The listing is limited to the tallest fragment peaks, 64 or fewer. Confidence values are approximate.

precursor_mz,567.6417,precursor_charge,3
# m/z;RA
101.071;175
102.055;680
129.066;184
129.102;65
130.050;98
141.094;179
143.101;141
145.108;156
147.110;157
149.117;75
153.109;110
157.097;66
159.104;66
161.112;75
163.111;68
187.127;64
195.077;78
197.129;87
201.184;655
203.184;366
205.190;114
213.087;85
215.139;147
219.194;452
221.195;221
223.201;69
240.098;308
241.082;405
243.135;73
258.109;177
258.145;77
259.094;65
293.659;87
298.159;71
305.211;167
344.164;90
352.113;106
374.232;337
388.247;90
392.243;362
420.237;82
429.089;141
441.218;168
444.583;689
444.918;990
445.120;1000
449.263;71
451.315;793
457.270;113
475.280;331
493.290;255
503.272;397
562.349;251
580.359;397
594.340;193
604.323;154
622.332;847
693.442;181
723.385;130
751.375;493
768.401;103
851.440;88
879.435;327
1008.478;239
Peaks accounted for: 451.315 [y1 +K[iTRAQ8plex]] | 580.359 [y2 +E] | 693.442 [y3 +L] | 392.243 [b1 +[iTRAQ8plex]-S] | 493.290 [b2 +T] | 622.332 [b3 +E] | 751.375 [b4 +E] | 879.435 [b5 +Q] | 1008.478 [b6 +E] | 562.349 [y2-H2O] | 475.280 [b2-H2O] | 604.323 [b3-H2O] | 594.340 [a3] | 723.385 [a4] | 851.440 [a5] | 101.071 [imm Q] | 102.055 [imm E] | 305.211 [whole tag]
Proposed sequence: [iTRAQ8plex]-STEEQELEK[iTRAQ8plex]
Confidence: very strong
PTMs: an iTRAQ 8-plex tag on the N-terminus and an iTRAQ 8-plex tag on K9
Formula: C58[13C]14H121N17[15N]2O27
Monoisotopic mass: 1699.9090 Da
Precursor neutral mass: 1699.903 Da

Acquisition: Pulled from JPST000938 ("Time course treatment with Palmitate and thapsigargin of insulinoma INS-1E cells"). The biological source of the sample is Rattus rattus. Sample details: material: INS-1E insulinoma cells; strain: INS-1E. The digest was prepared with trypsin. These are HCD spectra acquired on LTQ Orbitrap Velos.